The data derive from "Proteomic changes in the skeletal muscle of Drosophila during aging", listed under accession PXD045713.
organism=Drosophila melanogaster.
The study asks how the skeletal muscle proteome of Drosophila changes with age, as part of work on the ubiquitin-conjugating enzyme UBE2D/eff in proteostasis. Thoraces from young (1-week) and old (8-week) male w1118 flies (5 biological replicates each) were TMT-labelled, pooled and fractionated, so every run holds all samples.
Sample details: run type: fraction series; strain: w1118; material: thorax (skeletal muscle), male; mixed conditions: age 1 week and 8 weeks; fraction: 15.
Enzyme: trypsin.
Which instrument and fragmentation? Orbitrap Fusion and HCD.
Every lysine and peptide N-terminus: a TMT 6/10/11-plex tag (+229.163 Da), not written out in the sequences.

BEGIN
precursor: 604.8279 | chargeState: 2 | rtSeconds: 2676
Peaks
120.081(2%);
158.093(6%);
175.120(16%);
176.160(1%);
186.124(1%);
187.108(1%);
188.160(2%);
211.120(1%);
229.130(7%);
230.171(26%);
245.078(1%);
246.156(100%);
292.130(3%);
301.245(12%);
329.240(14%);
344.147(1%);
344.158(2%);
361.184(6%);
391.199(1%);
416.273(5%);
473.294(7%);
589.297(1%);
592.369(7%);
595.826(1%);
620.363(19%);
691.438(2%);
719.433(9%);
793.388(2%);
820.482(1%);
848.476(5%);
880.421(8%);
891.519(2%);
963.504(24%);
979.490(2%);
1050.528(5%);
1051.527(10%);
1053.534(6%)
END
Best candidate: VSGFVEDAR
Posterior probability: 99%
Next best: nothing close
Modified residues: only the fixed ones
Elemental formula: C50[13C]4H86N13[15N]O17
Calculated mass: 1207.6400 Da
Precursor error: +1.0 ppm
Backbone bonds with an ion: 8 of 8
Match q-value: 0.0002
Organism: Drosophila melanogaster
Precursor neutral mass: 1207.641 Da
Order not shown by the fragments: none
Peak labels:
mz,ion
120.081,immonium F
158.093,y1-17
175.120,y1
229.130,y2-17
230.171,intact tag
245.078,int ED
246.156,y2
292.130,int SGF
301.245,a1
329.240,b1
344.147,int VED
344.158,y3-17
361.184,y3
391.199,int SGFV
416.273,b2
473.294,b3
589.297,y5
592.369,a4
595.826,parent-18^2
620.363,b4
691.438,a5
719.433,b5
793.388,y7
820.482,a6
848.476,b6
880.421,y8
963.504,b7